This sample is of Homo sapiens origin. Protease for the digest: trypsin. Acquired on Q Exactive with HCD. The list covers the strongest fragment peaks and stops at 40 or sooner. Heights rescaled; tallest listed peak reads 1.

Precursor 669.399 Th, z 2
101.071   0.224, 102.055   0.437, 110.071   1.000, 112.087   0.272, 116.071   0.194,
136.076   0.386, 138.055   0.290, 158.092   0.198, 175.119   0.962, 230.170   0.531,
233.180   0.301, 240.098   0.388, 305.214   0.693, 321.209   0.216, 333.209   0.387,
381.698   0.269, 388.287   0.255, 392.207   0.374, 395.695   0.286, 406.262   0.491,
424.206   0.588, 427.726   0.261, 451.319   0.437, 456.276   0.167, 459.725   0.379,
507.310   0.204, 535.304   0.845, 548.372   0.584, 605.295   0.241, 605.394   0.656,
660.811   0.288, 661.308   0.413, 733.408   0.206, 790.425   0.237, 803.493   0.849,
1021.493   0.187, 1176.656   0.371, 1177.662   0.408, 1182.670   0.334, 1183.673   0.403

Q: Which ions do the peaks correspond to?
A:
y1: 451.319
y2: 548.372
y3: 605.394
y5: 803.493
b1: 406.262
b2: 535.304
b4: 733.408
b5: 790.425
a2: 507.310
imm E: 102.055
intact tag: 305.214

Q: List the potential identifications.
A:
1) [TMTpro]-TEPTGPK[TMTpro] - firm, 99%